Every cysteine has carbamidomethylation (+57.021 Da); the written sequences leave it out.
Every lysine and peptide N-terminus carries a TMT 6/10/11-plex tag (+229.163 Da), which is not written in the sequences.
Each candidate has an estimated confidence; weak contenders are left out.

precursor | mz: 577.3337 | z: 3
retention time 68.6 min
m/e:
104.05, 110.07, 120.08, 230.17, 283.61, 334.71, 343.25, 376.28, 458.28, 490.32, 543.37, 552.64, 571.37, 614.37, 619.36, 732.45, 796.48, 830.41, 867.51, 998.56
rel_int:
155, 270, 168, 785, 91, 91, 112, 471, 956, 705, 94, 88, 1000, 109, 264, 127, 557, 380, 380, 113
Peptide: IDIPAGAMLENK
P(correct): 99%
Modifications: only the fixed ones; Formula: C71[13C]8H134N16[15N]2O22S; Calculated mass: 1728.9850 Da; Error: -3.3 ppm; Explained intensity: 83%; Bonds covered: 9 of 11; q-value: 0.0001; Protein's organism: Danio rerio; Observed mass: 1728.979 Da; Order taken from the database: P4-G6
Ion assignments:
  376.28 y1 +K
  490.32 y2 +N
  619.36 y3 +E
  732.45 y4 +L
  343.25 b1 +I
  458.28 b2 +D
  571.37 b3 +I
  796.48 b6 +PAG
  867.51 b7 +A
  998.56 b8 +M
  543.37 a3
  104.05 imm M
  230.17 whole tag

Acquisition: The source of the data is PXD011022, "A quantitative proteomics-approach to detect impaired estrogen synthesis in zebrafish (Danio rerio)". Origin (species): Danio rerio. Sample details: material: liver; time: 21 days exposure. Protease: trypsin. Tandem mass spectra were obtained on Q Exactive.